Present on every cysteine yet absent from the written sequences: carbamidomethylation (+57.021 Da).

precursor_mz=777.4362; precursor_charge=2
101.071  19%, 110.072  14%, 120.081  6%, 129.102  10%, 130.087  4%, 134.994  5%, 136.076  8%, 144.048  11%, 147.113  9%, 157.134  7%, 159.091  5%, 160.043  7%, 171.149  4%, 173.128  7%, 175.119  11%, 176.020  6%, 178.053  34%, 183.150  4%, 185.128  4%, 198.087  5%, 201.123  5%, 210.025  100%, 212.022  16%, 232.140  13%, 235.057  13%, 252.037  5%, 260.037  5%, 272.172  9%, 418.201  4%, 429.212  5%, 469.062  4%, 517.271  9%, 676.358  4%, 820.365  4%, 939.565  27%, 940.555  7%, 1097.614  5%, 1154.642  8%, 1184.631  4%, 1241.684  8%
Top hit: IAQSGGTPLLVVAN(deam)GR
Confidence: 0.98
Molecular formula: C67H116N20O22
Theoretical neutral mass: 1552.8573 Da
Error: +0.3 ppm
Matched intensity: 27%
Cleavages seen: 9 of 15
Order not shown by the fragments: I1-A2, G6-T7, P8-V11, A13-N14
Marked peaks:
ion	m/z
y1	175.12
y2	232.14
y4	418.20
y5	517.27
y9	939.57
y11	1097.61
y12	1154.64
y13	1241.68
b2	185.13
y14-H2O(2+)	676.36
a2	157.13
imm. Q	101.07

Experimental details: Digestion: trypsin. What were the spectra measured on? Orbitrap Fusion. Peaks come from MaxQuant's processed lists, in which most multiply charged fragments are given as 1+.